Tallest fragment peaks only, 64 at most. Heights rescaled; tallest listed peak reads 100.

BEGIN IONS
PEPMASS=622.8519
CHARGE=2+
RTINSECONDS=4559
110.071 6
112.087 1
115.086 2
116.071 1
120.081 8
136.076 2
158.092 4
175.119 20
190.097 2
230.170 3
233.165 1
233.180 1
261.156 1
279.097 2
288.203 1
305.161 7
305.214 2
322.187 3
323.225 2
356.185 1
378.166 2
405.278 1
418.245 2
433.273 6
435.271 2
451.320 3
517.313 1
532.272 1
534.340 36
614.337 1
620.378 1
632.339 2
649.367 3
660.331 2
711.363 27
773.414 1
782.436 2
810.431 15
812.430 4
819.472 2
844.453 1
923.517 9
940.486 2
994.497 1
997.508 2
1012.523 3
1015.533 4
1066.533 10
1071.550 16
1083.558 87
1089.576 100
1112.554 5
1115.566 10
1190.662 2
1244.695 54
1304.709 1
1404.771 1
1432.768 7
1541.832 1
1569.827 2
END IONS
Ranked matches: {"[TMTpro]-QYDVLFR": "very high"}
Mods: a TMTpro tag on the N-terminus; Molecular formula: C52[13C]7H90N12[15N]2O15; Calculated mass: 1243.6886 Da; Precursor error: +0.5 ppm; Cleavages seen: 6 of 6; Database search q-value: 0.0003; From protein: Ras-related protein Rab-15 (Rab15, P35289); Location: 4-10; Organism: Rattus norvegicus
Identified fragments: 1244.70 = p | 534.34 = y4 | 711.36 = b3 | 175.12 = y1 | 810.43 = b4 | 923.52 = b5 | 120.08 = immonium F | 305.16 = y2-NH3 | 433.27 = b1 | 812.43 = y6 | 158.09 = y1-NH3 | 322.19 = y2 | 649.37 = y5 | 435.27 = y3 | 305.21 = whole tag | 418.25 = y3-NH3 | 136.08 = immonium Y | 782.44 = a4 | 632.34 = y5-NH3 | 378.17 = internal-YDV | 112.09 = immonium R-NH3 | 405.28 = a1 | 517.31 = y4-NH3 | 614.34 = p-NH3++

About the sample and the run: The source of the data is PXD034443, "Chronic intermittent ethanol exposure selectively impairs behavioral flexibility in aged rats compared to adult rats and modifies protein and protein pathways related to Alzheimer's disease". Organism: Rattus norvegicus. Experimental condition: material: hippocampus; time: young adult (8 weeks old at start); tmt mix: ethanol gavage and water gavage rats; fraction: 5. Cleavage enzyme: trypsin. These spectra were measured on Q Exactive HF.